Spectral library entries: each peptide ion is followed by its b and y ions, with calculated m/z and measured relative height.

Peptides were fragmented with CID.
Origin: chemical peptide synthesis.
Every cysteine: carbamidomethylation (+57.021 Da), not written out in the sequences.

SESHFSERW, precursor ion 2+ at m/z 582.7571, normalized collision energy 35
217.082=50 "b2"
304.114=10 "b3"
338.140=30 "b6^2+"
361.198=200 "y2"
362.674=30 "y5^2+"
431.204=490 "y6^2+"
441.173=150 "b4"
474.720=999 "y7^2+"
480.712=360 "b8^2+"
490.241=360 "y3"
539.241=30 "y8^2+"
577.273=160 "y4"
588.241=90 "b5"
675.273=40 "b6"
724.341=949 "y5"
804.316=50 "b7"
861.400=120 "y6"
948.432=160 "y7"
960.417=30 "b8"

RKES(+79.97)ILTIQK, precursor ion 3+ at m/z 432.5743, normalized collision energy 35
147.113=150 "y1"
207.627=30 "b3^2+"
245.155=70 "y4^2+"
275.171=130 "y2"
285.203=829 "b2"
291.126=70 "b4^2+"
301.697=100 "y5^2+"
347.668=30 "b5^2+"
358.239=40 "y6^2+"
388.255=310 "y3"
404.210=270 "b6^2+"
414.246=480 "b3"
454.734=50 "b7^2+"
489.303=999 "y4"
506.260=40 "y8^2+"
511.276=70 "b8^2+"
570.307=30 "y9^2+"
575.305=150 "b9^2+"
581.244=10 "b4"
602.387=579 "y5"
694.328=20 "b5"
715.471=100 "y6"
807.412=20 "b6"
908.460=10 "b7"

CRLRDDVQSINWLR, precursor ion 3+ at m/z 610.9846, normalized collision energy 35
175.119=20 "y1"
237.645=10 "y3^2+"
288.203=10 "y2"
293.666=40 "b4^2+"
294.666=10 "y4^2+"
317.139=20 "b2"
351.208=320 "y5^2+"
408.693=999 "b6^2+"
430.223=20 "b3"
458.227=40 "b7^2+"
458.754=30 "y7^2+"
474.282=40 "y3"
508.288=30 "y8^2+"
522.256=70 "b8^2+"
565.772=40 "b9^2+"
586.324=40 "b4"
588.325=170 "y4"
622.314=20 "b10^2+"
679.336=200 "b11^2+"
701.351=90 "b5"
757.907=180 "y12^2+"
772.375=240 "b12^2+"
788.441=200 "y6"
816.378=30 "b6"
828.917=330 "b13^2+"
835.958=20 "y13^2+"
916.500=80 "y7"
1015.568=370 "y8"
1130.537=90 "b9"

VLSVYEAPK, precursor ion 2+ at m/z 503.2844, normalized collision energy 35
213.160=240 "b2"
244.166=30 "y2"
300.192=40 "b3"
315.203=30 "y3"
353.692=10 "y6^2+"
397.208=30 "y7^2+"
399.260=20 "b4"
444.245=30 "y4"
453.750=20 "y8^2+"
607.309=160 "y5"
691.366=20 "b6"
706.377=70 "y6"
762.403=30 "b7"
793.409=999 "y7"
906.493=20 "y8"

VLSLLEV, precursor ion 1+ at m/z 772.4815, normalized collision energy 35
247.129=10 "y2"
300.192=20 "b3"
360.213=60 "y3"
413.276=200 "b4"
473.297=50 "y4"
526.360=569 "b5"
560.329=90 "y5"
655.403=999 "b6"
673.413=30 "y6"

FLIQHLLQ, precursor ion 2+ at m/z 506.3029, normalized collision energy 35
147.076=110 "y1"
260.160=90 "y2"
261.160=300 "b2"
373.245=30 "y3"
374.244=60 "b3"
376.227=90 "y6^2+"
376.726=40 "b6^2+"
432.769=30 "y7^2+"
433.268=70 "b7^2+"
638.362=160 "y5"
639.361=90 "b5"
751.446=649 "y6"
752.445=400 "b6"
864.530=40 "y7"
865.529=999 "b7"

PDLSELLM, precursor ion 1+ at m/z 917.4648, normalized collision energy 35
326.171=80 "b3"
413.203=90 "b4"
505.269=20 "y4"
542.246=210 "b5"
592.301=30 "y5"
655.330=949 "b6"
705.385=20 "y6"
768.414=999 "b7"
820.412=20 "y7"

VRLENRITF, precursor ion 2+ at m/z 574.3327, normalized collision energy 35
166.086=108 "y1"
256.177=108 "b2"
267.134=216 "y2"
268.663=54 "y4^2+"
306.677=27 "b5^2+"
369.261=54 "b3"
380.218=54 "y3"
384.727=459 "b6^2+"
390.206=54 "y6^2+"
441.269=162 "b7^2+"
446.748=54 "y7^2+"
491.793=999 "b8^2+"
498.303=648 "b4"
524.799=135 "y8^2+"
536.319=81 "y4"
612.346=54 "b5"
650.362=648 "y5"
768.448=108 "b6"
779.405=135 "y6"
892.489=405 "y7"
982.579=135 "b8"

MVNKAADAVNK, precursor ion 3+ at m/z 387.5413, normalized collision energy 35
147.113=30 "y1"
180.616=40 "y3^2+"
216.134=50 "y4^2+"
231.116=240 "b2"
237.131=50 "b4^2+"
261.156=110 "y2"
272.649=120 "b5^2+"
273.648=170 "y5^2+"
308.168=280 "b6^2+"
309.166=70 "y6^2+"
344.685=70 "y7^2+"
345.159=30 "b3"
360.224=390 "y3"
365.681=250 "b7^2+"
401.200=160 "b8^2+"
408.732=30 "y8^2+"
431.261=350 "y4"
450.734=50 "b9^2+"
465.754=999 "y9^2+"
473.254=70 "b4"
507.755=30 "b10^2+"
515.288=420 "y10^2+"
544.291=70 "b5"
546.288=440 "y5"
615.328=70 "b6"
617.325=90 "y6"
688.362=40 "y7"
730.355=20 "b7"
801.392=30 "b8"

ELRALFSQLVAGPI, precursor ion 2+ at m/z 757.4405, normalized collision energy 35
229.155=222 "y2"
286.176=259 "y3"
357.213=333 "y4"
456.282=185 "y5"
470.272=111 "b4"
473.261=74 "b8^2+"
529.803=222 "b9^2+"
569.366=629 "y6"
579.338=111 "b10^2+"
583.356=111 "b5"
614.856=111 "b11^2+"
636.377=74 "y12^2+"
643.367=185 "b12^2+"
691.893=629 "b13^2+"
692.919=629 "y13^2+"
697.424=111 "y7"
730.425=999 "b6"
784.456=111 "y8"
817.457=111 "b7"
931.525=37 "y9"
945.515=148 "b8"
1044.609=74 "y10"
1058.599=185 "b9"
1157.668=851 "b10"
1228.705=629 "b11"
1285.726=370 "b12"

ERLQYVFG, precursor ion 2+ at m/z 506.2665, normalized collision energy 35
223.108=470 "y2"
322.176=40 "y3"
395.216=110 "b6^2+"
468.751=999 "b7^2+"
485.239=80 "y4"
527.294=90 "b4"
690.357=70 "b5"
726.382=10 "y6"
789.425=719 "b6"